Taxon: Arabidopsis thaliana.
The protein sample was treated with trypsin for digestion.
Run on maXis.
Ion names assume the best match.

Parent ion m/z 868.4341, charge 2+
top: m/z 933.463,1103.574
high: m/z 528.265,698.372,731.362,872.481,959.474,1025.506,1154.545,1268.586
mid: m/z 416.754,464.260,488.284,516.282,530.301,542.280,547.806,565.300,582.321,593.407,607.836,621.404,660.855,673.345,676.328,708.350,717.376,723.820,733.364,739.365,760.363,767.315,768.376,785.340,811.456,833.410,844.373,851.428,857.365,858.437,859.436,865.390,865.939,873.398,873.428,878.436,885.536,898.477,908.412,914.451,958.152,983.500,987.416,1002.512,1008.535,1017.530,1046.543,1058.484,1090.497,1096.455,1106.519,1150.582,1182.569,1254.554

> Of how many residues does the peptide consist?
15 residues long.

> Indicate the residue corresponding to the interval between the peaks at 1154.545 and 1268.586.
Gap of 114.041 observed, consistent with residue mass 114.043 for asparagine (N).

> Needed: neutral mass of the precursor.
In daltons, 1734.854, from (m/z − 1.00728) × 2.

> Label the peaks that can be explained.
488.284: y4
731.362: y6 +NE
878.436: y7 +F
1025.506: y8 +F
1154.545: y9 +E
1268.586: y10 +N
768.376: y13++ +GPL
582.321: b6
858.437: b8 +EF
565.300: b6-NH3
859.436: precursor-H2O++

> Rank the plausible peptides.
ISGPLNEFFNENLNK, probability 0.99

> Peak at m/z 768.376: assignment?
The annotation at m/z 768.376 is y13++, which stands for the last 13 residues (GPLNEFFNENLNK), charge 2+.

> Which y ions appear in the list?
y4, y6, y7, y8, y9, y10 and y13.

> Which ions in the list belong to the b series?
b6 and b8.

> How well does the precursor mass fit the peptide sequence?
Calculated m/z 868.4361 implies an error of -2.3 ppm.